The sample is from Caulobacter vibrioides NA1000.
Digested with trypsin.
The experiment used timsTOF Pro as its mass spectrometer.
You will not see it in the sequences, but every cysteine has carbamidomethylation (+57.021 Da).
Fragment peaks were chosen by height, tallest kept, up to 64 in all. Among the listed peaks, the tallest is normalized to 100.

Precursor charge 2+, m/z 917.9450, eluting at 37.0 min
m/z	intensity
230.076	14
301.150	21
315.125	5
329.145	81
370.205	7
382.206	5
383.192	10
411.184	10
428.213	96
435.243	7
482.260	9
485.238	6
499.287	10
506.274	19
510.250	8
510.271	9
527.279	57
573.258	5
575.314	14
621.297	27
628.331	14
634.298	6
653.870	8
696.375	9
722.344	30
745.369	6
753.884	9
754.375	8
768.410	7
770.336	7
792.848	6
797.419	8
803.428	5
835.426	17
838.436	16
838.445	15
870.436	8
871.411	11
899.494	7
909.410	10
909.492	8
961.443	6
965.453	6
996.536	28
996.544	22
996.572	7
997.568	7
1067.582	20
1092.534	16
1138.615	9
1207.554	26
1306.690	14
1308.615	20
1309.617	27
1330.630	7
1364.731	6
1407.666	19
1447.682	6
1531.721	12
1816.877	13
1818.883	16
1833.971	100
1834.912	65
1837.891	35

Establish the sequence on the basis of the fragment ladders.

Neutral precursor mass: 1833.875 Da, from m/z 917.9450 at charge 2+.

Reading the y ions from the C-terminus, with water plus a proton (19.018) as the start:
y? 435.243: +416.225 = an unassigned stretch
y? 506.274: +71.031 = A
y? 621.297: +115.023 = D
y? 722.344: +101.047 = T
y? 835.426: +113.082 = L/I
y? 1092.534: +257.108 = a gap that fits A + W, or E + Q (order open)
y? 1207.554: +115.020 = D
y? 1308.615: +101.061 = T
y? 1407.666: +99.051 = V
MH+ minus the last y ion: 427.22 = an unassigned stretch

b series | from N-terminus | start H+ (1.007):
b2 230.076: +229.069 = a gap that fits D + N (order open)
b3 329.145: +99.069 = V
b4 428.213: +99.068 = V
b5 527.279: +99.066 = V
b6 628.331: +101.052 = T
b8 871.411: +243.080 = a gap that fits D + Q, or E + N (order open)

Joining the ladders at b 871.411 and y 1092.534: 128.05 = Q
Joining the ladders at b 871.411 and y 835.426: 129.05 = E

So far the sequence reads {229.069}VVVTDQELTDA{416.225}, with masses in place of the unread parts. L = Leu or Ile.

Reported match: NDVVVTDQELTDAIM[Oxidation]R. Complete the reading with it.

ND weighs 229.070, for the gap of 229.069.
IM[Oxidation]R weighs 416.221, for the gap of 416.225.
Its calculated mass is 1833.878 Da, and the precursor gives 1833.875.

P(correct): 0.99
Peak assignments: 435.243 y3, 506.274 y4, 621.297 y5, 722.344 y6, 835.426 y7, 1092.534 y9, 1207.554 y10, 1308.615 y11, 1407.666 y12, 753.884 y13++, 230.076 b2, 329.145 b3, 428.213 b4, 527.279 b5, 628.331 b6, 871.411 b8, 745.369 y13-NH3++, 411.184 b4-NH3, 510.250 b5-NH3, 301.150 a3, 499.287 a5, 1309.617 y11 iso1
Probably mixed in: ALGQTGPAAAPPNLDALTR (2+), giving 370.205 b4, 575.314 y5, 838.436 b10, 899.494 y8, 996.544 y9, 1067.582 y10, 1138.615 y11